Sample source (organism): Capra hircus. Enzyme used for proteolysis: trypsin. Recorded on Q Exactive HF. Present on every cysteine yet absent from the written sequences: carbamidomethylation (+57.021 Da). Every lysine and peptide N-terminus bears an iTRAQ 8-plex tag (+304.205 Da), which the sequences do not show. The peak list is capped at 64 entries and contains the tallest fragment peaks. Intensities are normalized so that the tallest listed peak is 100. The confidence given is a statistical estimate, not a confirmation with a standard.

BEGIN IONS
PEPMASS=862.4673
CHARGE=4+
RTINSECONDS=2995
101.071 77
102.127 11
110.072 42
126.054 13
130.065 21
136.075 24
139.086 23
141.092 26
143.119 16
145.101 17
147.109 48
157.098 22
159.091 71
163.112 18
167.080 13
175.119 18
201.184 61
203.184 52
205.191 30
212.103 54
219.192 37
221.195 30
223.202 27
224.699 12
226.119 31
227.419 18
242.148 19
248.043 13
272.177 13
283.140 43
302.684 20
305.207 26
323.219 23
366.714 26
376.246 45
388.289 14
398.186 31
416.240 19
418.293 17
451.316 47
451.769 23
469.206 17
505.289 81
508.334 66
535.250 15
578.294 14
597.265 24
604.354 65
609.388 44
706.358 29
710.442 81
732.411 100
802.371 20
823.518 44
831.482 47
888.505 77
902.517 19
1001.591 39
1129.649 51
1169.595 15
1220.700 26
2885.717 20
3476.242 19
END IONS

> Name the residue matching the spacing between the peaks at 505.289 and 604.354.
A difference of 99.065 is observed; it matches valine (V), residue mass 99.068.

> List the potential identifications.
AEVQVGLQPGQGEQLTASEPNWLTTGK [confident]

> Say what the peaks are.
451.316 y1; 508.334 y2; 609.388 y3; 710.442 y4; 823.518 y5; 1220.700 y8; 376.246 b1; 505.289 b2; 604.354 b3; 732.411 b4; 831.482 b5; 888.505 b6; 1001.591 b7; 1129.649 b8; 157.098 internal VG; 212.103 internal PN; 226.119 internal QP; 242.148 internal LQ; 283.140 internal QPG; 469.206 internal PGQGE; 101.071 Q immonium; 159.091 W immonium

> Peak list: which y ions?
y1, y2, y3, y4, y5 and y8.